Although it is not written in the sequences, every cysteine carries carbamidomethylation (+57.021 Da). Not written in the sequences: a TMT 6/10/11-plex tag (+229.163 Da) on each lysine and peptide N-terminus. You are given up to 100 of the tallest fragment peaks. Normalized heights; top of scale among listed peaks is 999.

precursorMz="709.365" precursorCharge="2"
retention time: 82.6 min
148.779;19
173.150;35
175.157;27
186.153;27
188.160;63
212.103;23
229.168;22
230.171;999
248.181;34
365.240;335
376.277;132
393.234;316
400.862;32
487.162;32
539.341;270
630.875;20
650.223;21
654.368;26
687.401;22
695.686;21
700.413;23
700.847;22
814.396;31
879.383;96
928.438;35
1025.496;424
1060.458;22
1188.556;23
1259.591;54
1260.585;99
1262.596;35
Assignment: YPNCDYK (confident)
Modifications: only the fixed ones; Molecular formula: C58[13C]8H98N12[15N]2O18S; Theoretical neutral mass: 1416.7113 Da; Explained intensity: 83%; Bonds covered: 6 of 6; Residues whose order the peaks leave open: none
Peak assignments:
- 212.103: PN internal
- 230.171: tag ion
- 365.240: a1
- 376.277: y1
- 393.234: b1
- 487.162: PNCD internal
- 539.341: y2
- 650.223: PNCDY internal
- 654.368: y3
- 700.847: prec-NH3²⁺
- 814.396: y4
- 879.383: b5
- 928.438: y5
- 1025.496: y6

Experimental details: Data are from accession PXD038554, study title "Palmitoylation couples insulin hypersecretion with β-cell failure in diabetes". Organism(s): Mus musculus. Sample conditions: material: pancreatic islets; extract: acyl-RAC palmitoylated protein enrichment. Protease for the digest: trypsin. The peptides were measured on Q Exactive HF.